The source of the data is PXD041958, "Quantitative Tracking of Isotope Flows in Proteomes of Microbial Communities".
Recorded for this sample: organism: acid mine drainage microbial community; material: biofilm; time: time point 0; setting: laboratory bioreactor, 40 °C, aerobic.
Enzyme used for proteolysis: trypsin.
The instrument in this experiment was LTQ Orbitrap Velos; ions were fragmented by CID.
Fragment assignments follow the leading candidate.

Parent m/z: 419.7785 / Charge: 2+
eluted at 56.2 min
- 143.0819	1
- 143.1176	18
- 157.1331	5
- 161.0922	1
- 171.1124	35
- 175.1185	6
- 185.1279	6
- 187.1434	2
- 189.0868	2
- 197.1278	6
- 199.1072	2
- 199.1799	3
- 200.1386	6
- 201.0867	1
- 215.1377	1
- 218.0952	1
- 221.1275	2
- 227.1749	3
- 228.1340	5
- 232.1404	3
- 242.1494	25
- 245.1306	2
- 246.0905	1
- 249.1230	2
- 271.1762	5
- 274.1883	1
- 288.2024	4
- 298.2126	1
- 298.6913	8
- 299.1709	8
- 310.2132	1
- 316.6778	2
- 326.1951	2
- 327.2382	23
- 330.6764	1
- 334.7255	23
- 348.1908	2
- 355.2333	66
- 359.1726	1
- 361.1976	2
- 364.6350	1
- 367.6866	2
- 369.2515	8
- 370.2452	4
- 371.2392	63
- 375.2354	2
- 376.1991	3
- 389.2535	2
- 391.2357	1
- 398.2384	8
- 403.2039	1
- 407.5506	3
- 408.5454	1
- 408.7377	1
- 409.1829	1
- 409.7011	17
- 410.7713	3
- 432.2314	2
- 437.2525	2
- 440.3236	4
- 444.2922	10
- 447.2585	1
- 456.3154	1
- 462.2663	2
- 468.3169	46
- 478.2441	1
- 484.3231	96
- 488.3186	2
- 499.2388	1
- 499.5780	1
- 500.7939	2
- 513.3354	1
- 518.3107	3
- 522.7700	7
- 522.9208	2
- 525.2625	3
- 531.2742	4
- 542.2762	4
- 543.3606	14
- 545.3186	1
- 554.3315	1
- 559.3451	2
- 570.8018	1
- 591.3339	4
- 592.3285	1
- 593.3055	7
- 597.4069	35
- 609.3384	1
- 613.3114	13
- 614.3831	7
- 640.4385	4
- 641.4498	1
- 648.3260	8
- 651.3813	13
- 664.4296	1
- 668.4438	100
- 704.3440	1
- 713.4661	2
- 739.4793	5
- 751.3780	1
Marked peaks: internal AA 143.08, a2 143.12, internal AI-CO 157.13, b2 171.11, y1 175.12, internal AI 185.13, internal PV 197.13, internal IL-CO 199.18, internal IL 227.17, b3 242.15, y2 274.19, internal AIL 298.21, internal LPV 310.21, a4 327.24, y6(2+) 334.73, b4 355.23, internal AAIL 369.25, y7(2+) 370.25, y3 371.24, parent-H2O(2+) 410.77, a5 440.32, b5 468.32, y4 484.32, y5 597.41, y6 668.44, y7 739.48
Proposed sequence: VAAILPVR (99%)
Modified residues: none; Chemical formula: C39H71N11O9; Theoretical neutral mass: 837.5436 Da; Precursor error: -1.4 ppm; Share of listed intensity explained: 71%; Cleavages seen: 7 of 7; Order not shown by the fragments: none